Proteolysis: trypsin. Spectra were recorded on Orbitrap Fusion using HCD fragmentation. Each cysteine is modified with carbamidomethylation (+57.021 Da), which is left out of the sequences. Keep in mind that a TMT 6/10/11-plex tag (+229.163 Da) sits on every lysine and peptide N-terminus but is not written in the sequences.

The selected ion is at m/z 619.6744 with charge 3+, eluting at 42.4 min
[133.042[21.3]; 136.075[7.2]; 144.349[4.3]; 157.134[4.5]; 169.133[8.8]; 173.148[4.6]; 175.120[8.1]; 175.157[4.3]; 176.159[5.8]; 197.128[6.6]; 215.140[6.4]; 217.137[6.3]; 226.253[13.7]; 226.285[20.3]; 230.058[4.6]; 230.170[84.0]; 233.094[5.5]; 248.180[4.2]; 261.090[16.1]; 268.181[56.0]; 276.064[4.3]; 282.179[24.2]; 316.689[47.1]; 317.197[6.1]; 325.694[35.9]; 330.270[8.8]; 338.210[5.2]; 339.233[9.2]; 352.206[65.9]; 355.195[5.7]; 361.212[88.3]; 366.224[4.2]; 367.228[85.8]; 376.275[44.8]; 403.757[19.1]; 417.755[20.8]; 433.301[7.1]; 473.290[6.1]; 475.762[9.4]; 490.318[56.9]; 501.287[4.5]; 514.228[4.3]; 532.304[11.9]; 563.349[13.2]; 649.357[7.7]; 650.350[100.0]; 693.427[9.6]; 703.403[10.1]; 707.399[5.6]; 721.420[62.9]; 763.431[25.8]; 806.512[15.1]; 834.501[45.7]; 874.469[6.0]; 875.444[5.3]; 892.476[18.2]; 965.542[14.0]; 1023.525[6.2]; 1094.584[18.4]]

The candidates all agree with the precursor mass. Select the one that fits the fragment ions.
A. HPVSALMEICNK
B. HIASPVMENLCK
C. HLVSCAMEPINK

A. Matched b and y ions by option: 15 for A, 9 for B and 3 for C.

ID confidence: 99%
Identified fragments: 376.275 y1+ +K; 490.318 y2+ +N; 650.350 y3+ +C; 763.431 y4+ +I; 892.476 y5+ +E; 367.228 b1+ +H; 563.349 b3+ +PV; 282.179 b3++; 325.694 b4++ +S; 721.420 b5+ +A; 361.212 b5++; 834.501 b6+ +L; 417.755 b6++; 965.542 b7+ +M; 1094.584 b8+ +E; 473.290 y2-NH3+; 874.469 y5-H2O+; 875.444 y5-NH3+; 316.689 b4-H2O++; 703.403 b5-H2O+; 352.206 b5-H2O++; 339.233 a1+; 693.427 a5+; 806.512 a6+; 169.133 int PV-CO; 197.128 int PV; 233.094 int ME-CO; 261.090 int ME; 355.195 int PVSA; 133.042 C(cam) immonium; 230.170 tag ion